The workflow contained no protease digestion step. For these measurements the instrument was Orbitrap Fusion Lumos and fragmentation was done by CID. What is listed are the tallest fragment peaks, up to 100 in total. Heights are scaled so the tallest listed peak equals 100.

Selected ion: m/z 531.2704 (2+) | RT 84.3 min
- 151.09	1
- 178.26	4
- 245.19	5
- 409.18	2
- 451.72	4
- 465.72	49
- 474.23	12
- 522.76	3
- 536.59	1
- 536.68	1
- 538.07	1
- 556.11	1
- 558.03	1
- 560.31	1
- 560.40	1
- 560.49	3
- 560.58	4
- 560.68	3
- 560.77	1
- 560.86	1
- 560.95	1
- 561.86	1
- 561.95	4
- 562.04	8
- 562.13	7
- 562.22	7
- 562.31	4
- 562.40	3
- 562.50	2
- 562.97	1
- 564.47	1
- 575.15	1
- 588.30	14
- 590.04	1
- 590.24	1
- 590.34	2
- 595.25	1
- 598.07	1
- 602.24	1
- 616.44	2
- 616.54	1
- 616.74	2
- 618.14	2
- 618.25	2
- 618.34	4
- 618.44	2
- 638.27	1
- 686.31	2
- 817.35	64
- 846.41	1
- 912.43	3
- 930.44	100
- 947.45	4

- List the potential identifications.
  TPQFPDMIL
Assignment confidence: near certain

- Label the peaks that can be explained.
  * 245.19 = y2
* 474.23 = b4
* 522.76 = p-17^2+
* 588.30 = y5
* 686.31 = b6
* 817.35 = b7
* 846.41 = y7-17
* 912.43 = b8-18
* 930.44 = b8

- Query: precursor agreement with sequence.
  Computed m/z 531.2704, giving -0.1 ppm error.